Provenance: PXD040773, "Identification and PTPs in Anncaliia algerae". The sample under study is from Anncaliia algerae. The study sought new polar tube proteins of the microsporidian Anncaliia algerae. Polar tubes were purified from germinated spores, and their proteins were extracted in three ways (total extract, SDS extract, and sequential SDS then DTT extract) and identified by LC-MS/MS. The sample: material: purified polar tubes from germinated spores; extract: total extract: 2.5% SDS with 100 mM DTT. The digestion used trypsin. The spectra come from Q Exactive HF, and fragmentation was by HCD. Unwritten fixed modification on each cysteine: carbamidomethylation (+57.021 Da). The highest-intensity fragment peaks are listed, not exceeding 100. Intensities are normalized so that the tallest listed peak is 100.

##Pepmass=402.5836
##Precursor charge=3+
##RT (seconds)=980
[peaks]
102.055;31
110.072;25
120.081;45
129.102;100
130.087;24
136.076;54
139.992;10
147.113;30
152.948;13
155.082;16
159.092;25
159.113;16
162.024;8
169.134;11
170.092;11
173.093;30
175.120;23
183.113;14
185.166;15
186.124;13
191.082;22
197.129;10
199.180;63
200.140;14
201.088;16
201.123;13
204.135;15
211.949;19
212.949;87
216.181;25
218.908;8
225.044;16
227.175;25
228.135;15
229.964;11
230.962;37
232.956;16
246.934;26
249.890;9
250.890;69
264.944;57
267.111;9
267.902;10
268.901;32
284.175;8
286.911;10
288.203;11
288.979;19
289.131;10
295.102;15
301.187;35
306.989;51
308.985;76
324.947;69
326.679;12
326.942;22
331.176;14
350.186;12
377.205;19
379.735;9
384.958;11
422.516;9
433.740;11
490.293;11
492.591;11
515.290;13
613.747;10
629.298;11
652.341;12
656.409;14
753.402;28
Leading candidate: ILLLTHDRPK, almost certain
Theoretical neutral mass: 1204.7292 Da
Share of listed intensity explained: 22%
Bond coverage: 6 of 9
Protein match: Cullin family profile domain-containing protein (H312_00744, A0A059F3Q7)
Species: Anncaliia algerae
Neutral mass: 1204.729 Da
Annotated peaks: y1+ (147.11); y4+ (515.29); y5+ (652.34); y5++ (326.68); y6+ (753.40); y6++ (377.21); y7++ (433.74); y8++ (490.29); b2+ (227.18); y1-H2O+ (129.10); y1-NH3+ (130.09); a2+ (199.18); H immonium (110.07)